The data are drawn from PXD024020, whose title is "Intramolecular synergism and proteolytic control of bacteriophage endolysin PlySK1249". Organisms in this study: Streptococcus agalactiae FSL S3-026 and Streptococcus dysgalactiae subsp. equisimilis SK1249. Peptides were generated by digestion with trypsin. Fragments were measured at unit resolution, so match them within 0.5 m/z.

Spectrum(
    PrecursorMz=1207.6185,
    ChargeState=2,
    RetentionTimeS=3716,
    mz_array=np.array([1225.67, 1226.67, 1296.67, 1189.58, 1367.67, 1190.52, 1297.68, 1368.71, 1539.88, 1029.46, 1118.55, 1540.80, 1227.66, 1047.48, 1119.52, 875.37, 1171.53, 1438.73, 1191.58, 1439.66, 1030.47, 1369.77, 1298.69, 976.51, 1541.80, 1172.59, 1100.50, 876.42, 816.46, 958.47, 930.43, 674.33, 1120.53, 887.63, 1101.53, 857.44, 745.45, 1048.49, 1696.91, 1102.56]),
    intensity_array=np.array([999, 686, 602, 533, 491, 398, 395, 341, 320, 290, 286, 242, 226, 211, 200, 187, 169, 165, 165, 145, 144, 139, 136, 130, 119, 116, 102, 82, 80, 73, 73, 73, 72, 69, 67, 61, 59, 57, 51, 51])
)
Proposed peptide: AIEEEFGVTAAAPVAAAAAGGEAAAAK 90%
Chemical formula: C105H168N28O37 | Precursor mass error: +4.1 ppm | Matched intensity: 85% | Bond coverage: 9 of 26 | Source protein: Large ribosomal subunit protein bL12 (rplL, Q8DZ21) | Residues: 26-52 | Organism: Streptococcus agalactiae | Observed mass: 2413.222 Da | Residues the ladder does not order: A1-V8, P13-A16, G20-K27
Annotation:
674.33  y8
745.45  y9
816.46  y10
887.63  y11
1225.67  y15
1296.67  y16
1367.67  y17
1438.73  y18
1539.88  y19
875.37  b8
976.51  b9
1047.48  b10
1118.55  b11
1189.58  b12
857.44  b8-18
1100.50  b11-18
1171.53  b12-18
1029.46  b10-18 or y13
876.42  b8 iso1
1048.49  b10 iso1
1119.52  b11 iso1
1172.59  b12-18 iso1
1190.52  b12 iso1
1226.67  y15 iso1
1297.68  y16 iso1
1368.71  y17 iso1
1439.66  y18 iso1
1540.80  y19 iso1